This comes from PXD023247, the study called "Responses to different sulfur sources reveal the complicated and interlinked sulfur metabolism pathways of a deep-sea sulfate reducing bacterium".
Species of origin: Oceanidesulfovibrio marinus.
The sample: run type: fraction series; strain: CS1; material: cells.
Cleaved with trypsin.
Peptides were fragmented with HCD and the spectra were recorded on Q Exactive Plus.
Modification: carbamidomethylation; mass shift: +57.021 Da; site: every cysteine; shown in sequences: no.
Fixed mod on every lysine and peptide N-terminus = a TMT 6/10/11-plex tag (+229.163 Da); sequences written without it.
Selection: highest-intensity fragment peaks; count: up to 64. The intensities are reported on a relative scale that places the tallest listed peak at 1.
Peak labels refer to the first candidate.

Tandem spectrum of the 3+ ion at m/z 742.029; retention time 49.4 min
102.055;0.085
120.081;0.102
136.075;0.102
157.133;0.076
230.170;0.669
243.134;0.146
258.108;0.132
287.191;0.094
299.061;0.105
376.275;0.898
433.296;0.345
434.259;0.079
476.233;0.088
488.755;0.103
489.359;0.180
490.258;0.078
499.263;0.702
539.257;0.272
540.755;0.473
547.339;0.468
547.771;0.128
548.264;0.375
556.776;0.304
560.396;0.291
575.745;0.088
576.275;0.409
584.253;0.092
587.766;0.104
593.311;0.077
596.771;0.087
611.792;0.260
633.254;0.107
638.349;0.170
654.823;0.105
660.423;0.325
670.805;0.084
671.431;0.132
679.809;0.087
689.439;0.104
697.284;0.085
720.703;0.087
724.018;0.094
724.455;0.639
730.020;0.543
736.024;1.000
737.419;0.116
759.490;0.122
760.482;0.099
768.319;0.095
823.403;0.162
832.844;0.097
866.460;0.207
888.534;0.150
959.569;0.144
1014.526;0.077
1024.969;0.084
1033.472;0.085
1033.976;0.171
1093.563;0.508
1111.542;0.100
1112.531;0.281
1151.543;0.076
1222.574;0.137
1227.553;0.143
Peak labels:
102.055 E immonium
120.081 F immonium
230.170 whole tag
287.191 b1
376.275 y1
434.259 b2
489.359 y2
547.771 y9-H2O^2+
548.264 y9-NH3^2+
556.776 y9^2+
560.396 y3
638.349 b4
670.805 y11-H2O^2+
671.431 y4-H2O
679.809 y11^2+
689.439 y4
736.024 precursor-H2O^3+
737.419 b5
760.482 y5
866.460 b6
888.534 y7
959.569 y8
1112.531 b8
Best candidate: GFGFVEMDDAGAAEAIK with a calcium ion in place of two protons (+37.947 Da) (unlocalised) (0.90)
From protein: RNA-binding protein (DQK91_13565, A0A6P1ZFQ6)
Position in protein: 45-61
Organism: Oceanidesulfovibrio marinus